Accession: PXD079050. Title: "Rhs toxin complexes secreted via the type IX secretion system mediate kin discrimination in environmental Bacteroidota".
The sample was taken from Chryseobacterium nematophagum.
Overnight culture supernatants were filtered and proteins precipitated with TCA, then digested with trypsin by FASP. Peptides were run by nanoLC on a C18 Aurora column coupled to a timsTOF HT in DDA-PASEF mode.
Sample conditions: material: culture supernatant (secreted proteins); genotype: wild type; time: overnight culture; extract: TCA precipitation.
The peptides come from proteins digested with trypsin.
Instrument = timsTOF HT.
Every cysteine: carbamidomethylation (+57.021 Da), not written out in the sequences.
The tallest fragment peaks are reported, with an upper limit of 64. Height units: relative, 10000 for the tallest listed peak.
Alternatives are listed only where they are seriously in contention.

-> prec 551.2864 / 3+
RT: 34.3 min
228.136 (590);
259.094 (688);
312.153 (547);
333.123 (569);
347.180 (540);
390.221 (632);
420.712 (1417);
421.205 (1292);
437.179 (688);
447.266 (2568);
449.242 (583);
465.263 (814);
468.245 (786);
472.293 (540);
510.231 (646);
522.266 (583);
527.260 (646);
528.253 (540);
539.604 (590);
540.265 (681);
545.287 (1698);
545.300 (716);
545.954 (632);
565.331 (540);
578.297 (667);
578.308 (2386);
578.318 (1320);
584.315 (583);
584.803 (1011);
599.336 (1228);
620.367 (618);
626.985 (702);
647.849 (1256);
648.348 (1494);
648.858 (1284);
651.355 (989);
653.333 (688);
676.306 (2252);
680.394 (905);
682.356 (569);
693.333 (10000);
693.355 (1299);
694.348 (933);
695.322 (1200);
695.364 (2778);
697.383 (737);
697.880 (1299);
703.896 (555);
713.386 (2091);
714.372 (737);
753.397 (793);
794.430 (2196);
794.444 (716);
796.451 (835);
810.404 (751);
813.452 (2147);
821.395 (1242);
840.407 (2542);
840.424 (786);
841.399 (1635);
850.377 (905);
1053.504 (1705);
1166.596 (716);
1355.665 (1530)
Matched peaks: 447.266 = y4+, 578.308 = y5+, 693.333 = y6+, 840.407 = y7+, 1053.504 = y9+, 527.260 = y9++, 1166.596 = y10+, 647.849 = y11++, 697.383 = y12++, 259.094 = b2+, 599.336 = b5+, 713.386 = b6+, 676.306 = y6-NH3+, 753.397 = y13-NH3++, 468.245 = b4-H2O+, 695.364 = b6-H2O+, 794.444 = b7-H2O+, 545.287 = prec-H2O+++, 228.136 = internal-IN, 648.348 = y11++ 13C
Proposed sequence: EEVKINVFDMSGKR 0.99
Molecular formula: C71H118N20O23S | Mass error: -1.6 ppm | Bonds covered: 9 of 13 | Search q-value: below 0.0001 | Precursor neutral mass: 1650.837 Da